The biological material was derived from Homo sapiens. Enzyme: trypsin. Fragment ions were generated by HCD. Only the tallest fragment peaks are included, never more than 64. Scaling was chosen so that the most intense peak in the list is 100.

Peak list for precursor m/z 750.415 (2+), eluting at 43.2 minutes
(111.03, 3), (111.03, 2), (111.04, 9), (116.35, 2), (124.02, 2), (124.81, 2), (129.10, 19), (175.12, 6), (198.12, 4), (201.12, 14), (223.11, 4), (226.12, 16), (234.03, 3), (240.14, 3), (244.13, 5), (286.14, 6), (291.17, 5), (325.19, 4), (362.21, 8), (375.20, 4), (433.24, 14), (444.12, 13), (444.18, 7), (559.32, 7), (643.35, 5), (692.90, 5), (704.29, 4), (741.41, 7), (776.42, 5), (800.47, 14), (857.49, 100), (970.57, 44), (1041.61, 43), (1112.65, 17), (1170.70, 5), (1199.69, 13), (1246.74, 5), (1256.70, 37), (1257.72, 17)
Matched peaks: 175.12 = y1+ +R, 375.20 = y3+ +AE, 559.32 = y5+ +AL, 800.47 = y8+ +GAL, 857.49 = y9+ +G, 970.57 = y10+ +L, 1041.61 = y11+ +A, 1112.65 = y12+ +A, 1199.69 = y13+ +S, 1256.70 = y14+ +G, 692.90 = y15++ +K, 244.13 = b2+ +N(deam)K, 643.35 = b7+, 226.12 = b2-H2O+, 741.41 = p-H2O++
Leading candidate: N(deam)KGSAALGGALALAER, probability 0.99
Molecular formula: C63H110N20O22
Monoisotopic mass: 1498.8104 Da
Cleavages seen: 11 of 15
From protein: Mitotic-spindle organizing protein 2B (MZT2B, Q6NZ67)
Protein's organism: Homo sapiens
Precursor neutral mass: 1498.815 Da
Stretches of unproven order: G9-L11, A12-L13, A14-E15